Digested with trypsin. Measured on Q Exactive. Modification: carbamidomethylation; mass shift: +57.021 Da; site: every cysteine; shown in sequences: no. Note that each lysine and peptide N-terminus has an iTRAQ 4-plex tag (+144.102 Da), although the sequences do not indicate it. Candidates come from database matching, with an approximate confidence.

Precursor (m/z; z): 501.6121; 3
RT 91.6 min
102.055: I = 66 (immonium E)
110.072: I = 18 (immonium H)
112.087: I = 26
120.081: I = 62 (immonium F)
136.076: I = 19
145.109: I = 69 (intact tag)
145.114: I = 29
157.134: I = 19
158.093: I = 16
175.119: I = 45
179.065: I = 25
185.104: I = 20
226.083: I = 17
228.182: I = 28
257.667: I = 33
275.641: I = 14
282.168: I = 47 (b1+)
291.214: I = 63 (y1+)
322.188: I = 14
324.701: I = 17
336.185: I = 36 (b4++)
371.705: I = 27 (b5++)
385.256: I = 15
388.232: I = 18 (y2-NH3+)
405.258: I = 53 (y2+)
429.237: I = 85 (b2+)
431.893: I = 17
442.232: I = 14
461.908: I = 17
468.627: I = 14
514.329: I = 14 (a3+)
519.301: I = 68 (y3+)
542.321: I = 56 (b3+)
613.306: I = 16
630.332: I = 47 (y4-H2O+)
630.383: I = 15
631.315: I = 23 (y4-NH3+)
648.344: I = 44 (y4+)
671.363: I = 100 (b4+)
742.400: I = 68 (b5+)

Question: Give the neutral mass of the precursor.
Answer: It comes to 1501.814 Da, via (m/z − 1.00728) × 3.

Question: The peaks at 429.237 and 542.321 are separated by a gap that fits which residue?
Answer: The match is leucine or isoleucine (L/I): gap 113.084, residue mass 113.084.

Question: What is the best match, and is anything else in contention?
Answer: HFLEAIENNK
Reliability: 0.99

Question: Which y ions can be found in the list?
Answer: y1, y2, y3 and y4.

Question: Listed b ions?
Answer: b1, b2, b3, b4 and b5.

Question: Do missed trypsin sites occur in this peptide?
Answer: It has none.